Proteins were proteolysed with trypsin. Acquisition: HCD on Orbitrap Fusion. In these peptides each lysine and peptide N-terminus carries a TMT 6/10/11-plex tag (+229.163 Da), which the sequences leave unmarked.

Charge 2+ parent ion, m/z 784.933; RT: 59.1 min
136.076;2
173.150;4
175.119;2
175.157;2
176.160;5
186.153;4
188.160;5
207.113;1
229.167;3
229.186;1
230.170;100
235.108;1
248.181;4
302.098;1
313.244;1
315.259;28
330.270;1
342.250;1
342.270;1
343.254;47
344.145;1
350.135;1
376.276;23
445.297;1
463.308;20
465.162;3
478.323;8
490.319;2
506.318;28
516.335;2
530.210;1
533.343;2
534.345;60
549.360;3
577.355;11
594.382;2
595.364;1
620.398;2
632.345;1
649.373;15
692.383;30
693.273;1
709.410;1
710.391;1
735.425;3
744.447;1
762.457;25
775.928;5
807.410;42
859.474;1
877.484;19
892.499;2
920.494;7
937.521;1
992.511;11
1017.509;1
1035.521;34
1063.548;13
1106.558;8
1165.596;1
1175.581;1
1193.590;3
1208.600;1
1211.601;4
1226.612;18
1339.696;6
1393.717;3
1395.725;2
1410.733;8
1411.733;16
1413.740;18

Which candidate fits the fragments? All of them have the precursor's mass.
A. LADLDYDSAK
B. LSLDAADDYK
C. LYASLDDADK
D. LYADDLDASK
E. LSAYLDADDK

Candidate D, LYADDLDASK.

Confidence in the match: 0.99
Marked peaks: y(1) at 376.28, y(2) at 463.31, y(3) at 534.35, y(4) at 649.37, y(5) at 762.46, y(6) at 877.48, y(7) at 992.51, y(8) at 1063.55, y(9) at 1226.61, b(1) at 343.25, b(2) at 506.32, b(3) at 577.36, b(4) at 692.38, b(5) at 807.41, b(6) at 920.49, b(7) at 1035.52, b(8) at 1106.56, b(9) at 1193.59, y(2)-H2O at 445.30, y(3)-H2O at 516.34, y(4)-NH3 at 632.35, y(5)-H2O at 744.45, y(6)-H2O at 859.47, y(9)-H2O at 1208.60, b(7)-H2O at 1017.51, b(9)-H2O at 1175.58, a(1) at 315.26, a(2) at 478.32, a(3) at 549.36, a(6) at 892.50, a(9) at 1165.60, parent-H2O++ at 775.93, internal-YA-CO at 207.11, internal-YA at 235.11, internal-ADD at 302.10, internal-DDL at 344.15, internal-YAD at 350.14, internal-YADD at 465.16, Imm-Y at 136.08, cleaved tag at 230.17